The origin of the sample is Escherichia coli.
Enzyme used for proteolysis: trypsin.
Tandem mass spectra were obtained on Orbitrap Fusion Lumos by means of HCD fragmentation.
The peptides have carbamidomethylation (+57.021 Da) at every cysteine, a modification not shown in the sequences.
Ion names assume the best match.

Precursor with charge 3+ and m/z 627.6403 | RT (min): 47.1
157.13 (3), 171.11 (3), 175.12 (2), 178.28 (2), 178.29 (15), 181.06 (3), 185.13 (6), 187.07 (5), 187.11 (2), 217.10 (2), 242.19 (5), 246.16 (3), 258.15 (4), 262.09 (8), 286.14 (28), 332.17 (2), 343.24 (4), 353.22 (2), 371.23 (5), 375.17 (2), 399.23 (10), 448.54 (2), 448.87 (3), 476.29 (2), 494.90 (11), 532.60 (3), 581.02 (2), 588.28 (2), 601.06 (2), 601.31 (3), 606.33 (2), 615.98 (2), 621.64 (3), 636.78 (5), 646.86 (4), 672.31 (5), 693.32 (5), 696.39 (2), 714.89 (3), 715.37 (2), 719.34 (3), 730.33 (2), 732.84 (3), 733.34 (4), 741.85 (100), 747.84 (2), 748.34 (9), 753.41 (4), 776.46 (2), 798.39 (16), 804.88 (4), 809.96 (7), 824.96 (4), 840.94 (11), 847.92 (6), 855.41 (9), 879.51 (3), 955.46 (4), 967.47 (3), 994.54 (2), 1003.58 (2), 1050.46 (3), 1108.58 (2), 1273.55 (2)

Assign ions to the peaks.
175.12 is y1+, 187.07 is b2+, 246.16 is y2+, 258.15 is a3+, 286.14 is b3+, 371.23 is a4+, 399.23 is b4+, 532.60 is y14+++, 621.64 is prec-H2O+++, 636.78 is y11++, 693.32 is y12++, 719.34 is y6+, 732.84 is y13-H2O++, 733.34 is y13-H2O++ 13C, 741.85 is y13++, 798.39 is y14++, 847.92 is y15++, 955.46 is y8+

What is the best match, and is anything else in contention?
ADVLPLDSN[Deamidated]HVNTEEAR
Match confidence: fairly high
Also possible: none found